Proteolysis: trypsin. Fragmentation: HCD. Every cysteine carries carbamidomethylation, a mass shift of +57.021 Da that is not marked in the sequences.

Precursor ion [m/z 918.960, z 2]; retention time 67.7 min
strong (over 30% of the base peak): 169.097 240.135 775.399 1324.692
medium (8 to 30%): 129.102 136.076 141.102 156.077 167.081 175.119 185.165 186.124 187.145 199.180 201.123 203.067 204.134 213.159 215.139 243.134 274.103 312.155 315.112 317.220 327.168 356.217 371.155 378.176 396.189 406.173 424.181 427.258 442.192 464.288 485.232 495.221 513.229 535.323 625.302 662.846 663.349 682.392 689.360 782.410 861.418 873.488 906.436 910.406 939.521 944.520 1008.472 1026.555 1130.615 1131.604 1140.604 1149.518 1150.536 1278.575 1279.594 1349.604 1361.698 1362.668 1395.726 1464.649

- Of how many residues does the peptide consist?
  Length: 19 residues.

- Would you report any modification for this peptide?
  No, nothing to report.

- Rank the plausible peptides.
  SDAPAAPSNSGSLFAFLGK
Confidence: firm

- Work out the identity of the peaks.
  129.10 = y1-H2O; 186.12 = y2-H2O; 203.07 = b2; 204.13 = y2; 240.14 = internal APA; 274.10 = b3; 317.22 = y3; 327.17 = internal AAPS; 371.16 = b4; 424.18 = b5-H2O; 442.19 = b5; 464.29 = y4; 485.23 = a6; 495.22 = b6-H2O; 513.23 = b6; 535.32 = y5; 662.85 = y13^2; 663.35 = y13^2 M+1; 682.39 = y6; 689.36 = y14-H2O^2; 782.41 = y16^2; 939.52 = y9; 1026.56 = y10; 1140.60 = y11; 1324.69 = y13; 1395.73 = y14

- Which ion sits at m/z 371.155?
  The peak at m/z 371.155 is assigned to b4, which represents the first 4 residues (SDAP), charge 1+.